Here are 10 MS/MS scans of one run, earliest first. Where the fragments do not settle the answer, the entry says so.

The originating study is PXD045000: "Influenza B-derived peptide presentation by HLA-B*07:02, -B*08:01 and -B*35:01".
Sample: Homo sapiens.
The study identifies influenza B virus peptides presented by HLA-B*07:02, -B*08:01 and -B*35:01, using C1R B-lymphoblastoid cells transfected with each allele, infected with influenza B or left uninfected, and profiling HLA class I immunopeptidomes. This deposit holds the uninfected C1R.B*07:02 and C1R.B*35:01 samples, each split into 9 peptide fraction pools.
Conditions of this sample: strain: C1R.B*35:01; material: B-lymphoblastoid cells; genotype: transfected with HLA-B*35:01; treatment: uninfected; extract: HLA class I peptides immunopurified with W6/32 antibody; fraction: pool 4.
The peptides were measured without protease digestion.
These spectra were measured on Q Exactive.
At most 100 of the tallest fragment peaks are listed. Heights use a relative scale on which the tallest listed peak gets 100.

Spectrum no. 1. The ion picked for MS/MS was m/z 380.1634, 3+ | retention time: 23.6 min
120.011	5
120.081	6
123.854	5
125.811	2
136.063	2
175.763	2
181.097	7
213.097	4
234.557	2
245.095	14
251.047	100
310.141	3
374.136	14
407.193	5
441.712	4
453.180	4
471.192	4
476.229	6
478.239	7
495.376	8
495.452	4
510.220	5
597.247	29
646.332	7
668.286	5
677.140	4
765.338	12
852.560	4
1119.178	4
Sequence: M(+15.99)PEPVYFHC
ID confidence: 0.80
Other contenders: none in contention
Assignments: 120.081 imm F; 181.097 b2-CH4SO; 245.095 b2; 310.141 b3-CH4SO; 374.136 b3; 407.193 b4-CH4SO; 453.180 b4-H2O; 471.192 b4; 668.286 y5; 765.338 y6

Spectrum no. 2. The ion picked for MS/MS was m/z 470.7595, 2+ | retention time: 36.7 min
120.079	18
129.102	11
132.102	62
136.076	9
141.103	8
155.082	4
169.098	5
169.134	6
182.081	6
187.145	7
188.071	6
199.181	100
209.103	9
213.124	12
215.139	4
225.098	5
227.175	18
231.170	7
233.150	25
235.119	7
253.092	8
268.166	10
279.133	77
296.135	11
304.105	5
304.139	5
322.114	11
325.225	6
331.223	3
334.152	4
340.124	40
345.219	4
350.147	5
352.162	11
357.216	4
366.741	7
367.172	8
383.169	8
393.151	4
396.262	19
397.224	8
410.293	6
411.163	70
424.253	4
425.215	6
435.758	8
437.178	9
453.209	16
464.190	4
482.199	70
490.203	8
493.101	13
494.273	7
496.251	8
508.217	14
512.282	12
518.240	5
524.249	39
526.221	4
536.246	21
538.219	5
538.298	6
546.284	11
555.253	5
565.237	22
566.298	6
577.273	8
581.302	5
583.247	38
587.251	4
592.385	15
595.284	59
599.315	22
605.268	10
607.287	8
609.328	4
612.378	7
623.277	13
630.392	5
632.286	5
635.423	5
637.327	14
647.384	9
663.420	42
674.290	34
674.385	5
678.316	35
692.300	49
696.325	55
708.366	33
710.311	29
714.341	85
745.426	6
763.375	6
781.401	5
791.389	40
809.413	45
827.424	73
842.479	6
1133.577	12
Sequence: ILDSHAATL
ID confidence: 0.99
Other contenders: none in contention
Precursor mass error: +2.0 ppm
Source protein: Acetyl-CoA carboxylase 1 (ACACA, Q13085)
Assignments: 132.102 y1; 199.181 a2; 215.139 y2-H2O; 227.175 b2; 233.150 y2; 296.135 int(SHA); 322.114 int(DSH-H2O); 340.124 int(DSH); 357.216 y4-H2O; 367.172 int(SHAA); 411.163 int(DSHA); 453.209 int(LDSH); 494.273 y5-H2O; 512.282 y5; 538.298 a5; 566.298 b5; 581.302 y6-H2O; 599.315 y6; 637.327 b6; 696.325 y7-H2O; 708.366 b7; 714.341 y7; 809.413 b8; 827.424 y8
Looks chimeric with: APVKPGIPY, charge 2, m/z 471.28; its peaks: 169.098 b2; 182.081 y1; 268.166 b3; 279.133 y2; 396.262 b4; 663.420 b7; 674.385 y6

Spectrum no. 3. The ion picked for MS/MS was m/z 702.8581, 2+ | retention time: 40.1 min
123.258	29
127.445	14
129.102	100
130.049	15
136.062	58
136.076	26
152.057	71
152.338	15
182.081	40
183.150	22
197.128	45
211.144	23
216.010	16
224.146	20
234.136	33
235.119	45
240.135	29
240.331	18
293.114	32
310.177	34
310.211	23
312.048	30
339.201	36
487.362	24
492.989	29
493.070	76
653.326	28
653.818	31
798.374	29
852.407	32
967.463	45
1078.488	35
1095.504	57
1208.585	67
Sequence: VPIQDGIQDEKY
ID confidence: 0.98
Other contenders: none in contention
Precursor mass error: +6.0 ppm
Source protein: Histone deacetylase 8 (HDAC8, Q9BY41)
Assignments: 136.076 imm Y; 182.081 y1; 197.128 b2; 310.177 y2; 310.211 b3; 339.201 int(PIQ); 653.326 y11++; 852.407 y7; 1078.488 b10-NH3; 1095.504 y9; 1208.585 y10

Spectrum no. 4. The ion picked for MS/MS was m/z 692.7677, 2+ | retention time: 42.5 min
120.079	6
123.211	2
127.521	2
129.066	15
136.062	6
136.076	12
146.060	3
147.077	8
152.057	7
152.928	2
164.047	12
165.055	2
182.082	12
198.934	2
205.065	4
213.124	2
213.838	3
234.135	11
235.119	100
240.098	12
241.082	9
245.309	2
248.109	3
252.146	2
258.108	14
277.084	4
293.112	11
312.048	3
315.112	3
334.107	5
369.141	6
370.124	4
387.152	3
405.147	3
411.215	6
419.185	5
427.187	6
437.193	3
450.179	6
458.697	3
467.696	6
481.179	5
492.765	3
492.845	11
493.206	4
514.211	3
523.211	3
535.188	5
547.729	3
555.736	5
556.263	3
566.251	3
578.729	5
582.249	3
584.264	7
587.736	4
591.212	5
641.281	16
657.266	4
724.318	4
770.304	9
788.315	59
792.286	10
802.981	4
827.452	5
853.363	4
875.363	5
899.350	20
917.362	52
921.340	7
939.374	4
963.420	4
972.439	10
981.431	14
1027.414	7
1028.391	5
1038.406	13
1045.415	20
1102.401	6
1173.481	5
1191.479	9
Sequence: no confident match

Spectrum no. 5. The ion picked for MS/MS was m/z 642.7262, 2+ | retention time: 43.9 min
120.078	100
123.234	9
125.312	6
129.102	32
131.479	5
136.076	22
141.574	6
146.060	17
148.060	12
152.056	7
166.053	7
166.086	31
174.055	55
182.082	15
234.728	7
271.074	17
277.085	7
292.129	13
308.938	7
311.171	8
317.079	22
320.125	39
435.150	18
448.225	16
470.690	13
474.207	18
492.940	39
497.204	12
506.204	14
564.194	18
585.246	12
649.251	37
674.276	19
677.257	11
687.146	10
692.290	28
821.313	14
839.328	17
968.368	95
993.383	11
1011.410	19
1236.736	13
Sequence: no reliable match

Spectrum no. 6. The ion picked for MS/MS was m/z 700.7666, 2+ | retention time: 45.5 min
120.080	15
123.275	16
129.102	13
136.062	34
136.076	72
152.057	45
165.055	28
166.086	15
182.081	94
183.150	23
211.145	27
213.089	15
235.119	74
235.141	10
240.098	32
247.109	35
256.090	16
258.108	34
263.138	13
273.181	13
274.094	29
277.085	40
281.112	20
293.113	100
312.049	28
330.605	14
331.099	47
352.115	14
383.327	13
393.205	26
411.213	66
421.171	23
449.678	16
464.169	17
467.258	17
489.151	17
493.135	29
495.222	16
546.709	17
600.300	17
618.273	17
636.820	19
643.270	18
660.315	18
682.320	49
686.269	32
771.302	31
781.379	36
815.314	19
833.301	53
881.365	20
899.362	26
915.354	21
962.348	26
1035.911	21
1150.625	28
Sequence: no reliable match

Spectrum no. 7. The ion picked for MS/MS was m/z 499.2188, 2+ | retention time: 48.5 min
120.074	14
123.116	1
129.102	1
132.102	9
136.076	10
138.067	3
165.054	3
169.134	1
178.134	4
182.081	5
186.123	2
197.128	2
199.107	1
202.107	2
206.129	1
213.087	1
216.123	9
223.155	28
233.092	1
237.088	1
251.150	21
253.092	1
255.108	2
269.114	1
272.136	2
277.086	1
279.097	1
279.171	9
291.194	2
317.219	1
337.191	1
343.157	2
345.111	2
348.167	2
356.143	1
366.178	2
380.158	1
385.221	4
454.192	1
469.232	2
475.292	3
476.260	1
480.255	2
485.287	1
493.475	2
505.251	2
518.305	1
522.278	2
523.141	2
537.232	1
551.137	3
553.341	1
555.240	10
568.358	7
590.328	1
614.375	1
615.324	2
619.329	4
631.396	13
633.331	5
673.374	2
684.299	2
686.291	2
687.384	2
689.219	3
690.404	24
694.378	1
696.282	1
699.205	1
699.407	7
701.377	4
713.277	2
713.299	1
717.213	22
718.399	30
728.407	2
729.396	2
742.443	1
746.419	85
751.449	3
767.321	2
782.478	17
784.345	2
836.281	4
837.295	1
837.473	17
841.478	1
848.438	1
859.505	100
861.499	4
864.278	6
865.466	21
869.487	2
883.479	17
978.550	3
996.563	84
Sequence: TPSGPDFNY
ID confidence: 0.65
Other contenders: none in contention
Assignments: 136.076 imm Y; 182.081 y1; 199.107 b2; 279.097 y2-NH3; 343.157 b4; 537.232 b6-H2O; 555.240 b6; 684.299 b7-H2O

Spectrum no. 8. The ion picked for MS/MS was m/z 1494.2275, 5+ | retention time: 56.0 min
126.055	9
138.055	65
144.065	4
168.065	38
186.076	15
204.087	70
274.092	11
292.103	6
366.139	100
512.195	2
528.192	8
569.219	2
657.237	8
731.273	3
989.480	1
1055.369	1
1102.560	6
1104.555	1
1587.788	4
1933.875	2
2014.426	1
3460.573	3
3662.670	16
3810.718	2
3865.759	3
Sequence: no confident match

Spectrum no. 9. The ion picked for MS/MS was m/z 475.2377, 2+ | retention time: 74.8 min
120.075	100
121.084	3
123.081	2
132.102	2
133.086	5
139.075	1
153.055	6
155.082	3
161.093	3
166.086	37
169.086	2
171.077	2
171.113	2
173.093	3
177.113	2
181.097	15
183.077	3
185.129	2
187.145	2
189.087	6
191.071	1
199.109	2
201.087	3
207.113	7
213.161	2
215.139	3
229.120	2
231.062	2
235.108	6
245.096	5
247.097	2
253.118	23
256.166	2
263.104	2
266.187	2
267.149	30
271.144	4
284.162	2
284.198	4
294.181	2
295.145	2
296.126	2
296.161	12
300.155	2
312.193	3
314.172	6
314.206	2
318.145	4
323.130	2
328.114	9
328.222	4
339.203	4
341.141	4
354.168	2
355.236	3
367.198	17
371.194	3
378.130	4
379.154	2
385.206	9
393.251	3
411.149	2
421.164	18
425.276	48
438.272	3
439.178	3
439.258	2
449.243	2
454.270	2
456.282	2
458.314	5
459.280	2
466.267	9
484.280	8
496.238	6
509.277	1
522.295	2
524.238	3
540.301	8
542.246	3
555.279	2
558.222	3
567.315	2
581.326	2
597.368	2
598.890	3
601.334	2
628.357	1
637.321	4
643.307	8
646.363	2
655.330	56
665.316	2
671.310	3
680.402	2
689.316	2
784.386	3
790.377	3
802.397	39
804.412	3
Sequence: unknown

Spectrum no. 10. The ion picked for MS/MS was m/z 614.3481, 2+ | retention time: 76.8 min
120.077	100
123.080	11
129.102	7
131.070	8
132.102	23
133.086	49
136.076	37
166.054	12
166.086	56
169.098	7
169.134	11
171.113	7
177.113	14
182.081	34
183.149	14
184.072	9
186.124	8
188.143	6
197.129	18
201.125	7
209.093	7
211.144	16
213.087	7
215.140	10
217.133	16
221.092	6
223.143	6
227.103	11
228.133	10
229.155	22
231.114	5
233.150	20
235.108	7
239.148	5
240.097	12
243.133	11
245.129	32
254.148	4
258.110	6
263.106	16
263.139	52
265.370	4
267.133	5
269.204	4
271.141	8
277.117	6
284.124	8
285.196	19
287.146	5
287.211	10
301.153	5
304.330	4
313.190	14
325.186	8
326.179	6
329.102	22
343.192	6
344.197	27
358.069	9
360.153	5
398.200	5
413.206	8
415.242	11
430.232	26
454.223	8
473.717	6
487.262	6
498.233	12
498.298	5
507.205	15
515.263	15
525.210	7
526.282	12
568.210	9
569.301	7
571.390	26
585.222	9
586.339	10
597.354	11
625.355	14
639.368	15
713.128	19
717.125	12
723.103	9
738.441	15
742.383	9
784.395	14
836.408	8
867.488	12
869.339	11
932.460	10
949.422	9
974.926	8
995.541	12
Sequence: VPLSDLLEQTL
ID confidence: 0.90
Other contenders: none in contention
Precursor mass error: +4.7 ppm
Source protein: RNA ligase 1 (RLIG1, Q8N999)
Assignments: 132.102 y1; 169.134 a2; 197.129 b2; 215.140 y2-H2O; 233.150 y2; 625.355 b6; 738.441 b7; 867.488 b8; 995.541 b9